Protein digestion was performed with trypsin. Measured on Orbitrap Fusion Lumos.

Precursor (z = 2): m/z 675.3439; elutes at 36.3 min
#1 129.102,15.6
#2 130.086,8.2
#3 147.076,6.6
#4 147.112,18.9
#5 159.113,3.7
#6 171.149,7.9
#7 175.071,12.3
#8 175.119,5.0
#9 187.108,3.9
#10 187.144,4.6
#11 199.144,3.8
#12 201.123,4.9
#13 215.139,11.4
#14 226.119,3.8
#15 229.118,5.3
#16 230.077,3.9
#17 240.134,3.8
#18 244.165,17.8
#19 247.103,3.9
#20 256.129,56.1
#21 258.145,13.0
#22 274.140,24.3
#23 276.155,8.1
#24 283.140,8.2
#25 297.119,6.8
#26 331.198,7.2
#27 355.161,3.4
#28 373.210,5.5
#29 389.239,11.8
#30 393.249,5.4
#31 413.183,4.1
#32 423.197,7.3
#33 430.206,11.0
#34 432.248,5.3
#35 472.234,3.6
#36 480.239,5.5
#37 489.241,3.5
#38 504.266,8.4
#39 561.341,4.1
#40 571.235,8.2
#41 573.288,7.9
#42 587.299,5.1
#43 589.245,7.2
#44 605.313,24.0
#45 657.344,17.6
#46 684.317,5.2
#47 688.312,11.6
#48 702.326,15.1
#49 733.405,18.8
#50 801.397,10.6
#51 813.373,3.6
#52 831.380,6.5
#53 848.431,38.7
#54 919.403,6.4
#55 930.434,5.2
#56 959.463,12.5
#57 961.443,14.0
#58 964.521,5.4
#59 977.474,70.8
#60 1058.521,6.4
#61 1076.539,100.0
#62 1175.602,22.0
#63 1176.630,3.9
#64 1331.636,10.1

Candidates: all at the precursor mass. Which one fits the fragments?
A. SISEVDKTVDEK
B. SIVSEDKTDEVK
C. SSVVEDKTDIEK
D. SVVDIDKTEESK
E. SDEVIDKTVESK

Pick C, SSVVEDKTDIEK. Matched ions (b and y): 3 for A, 2 for B, 15 for C, 2 for D and 1 for E.

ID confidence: confident
Peak identities:
* 129.10 = y1-H2O
* 130.09 = y1-NH3
* 147.08 = a2
* 147.11 = y1
* 159.11 = internal-SV-CO
* 171.15 = internal-VV-CO
* 175.07 = b2
* 187.11 = internal-SV
* 199.14 = internal-VV
* 201.12 = internal-VE-CO
* 229.12 = internal-VE
* 256.13 = b3-H2O
* 258.15 = y2-H2O
* 274.14 = b3
* 276.16 = y2
* 373.21 = b4
* 389.24 = y3
* 480.24 = y8-H2O^2+
* 489.24 = y8^2+
* 504.27 = y4
* 587.30 = y5-H2O
* 605.31 = y5
* 733.41 = y6
* 848.43 = y7
* 959.46 = y8-H2O
* 961.44 = b9
* 977.47 = y8
* 1058.52 = y9-H2O
* 1076.54 = y9
* 1175.60 = y10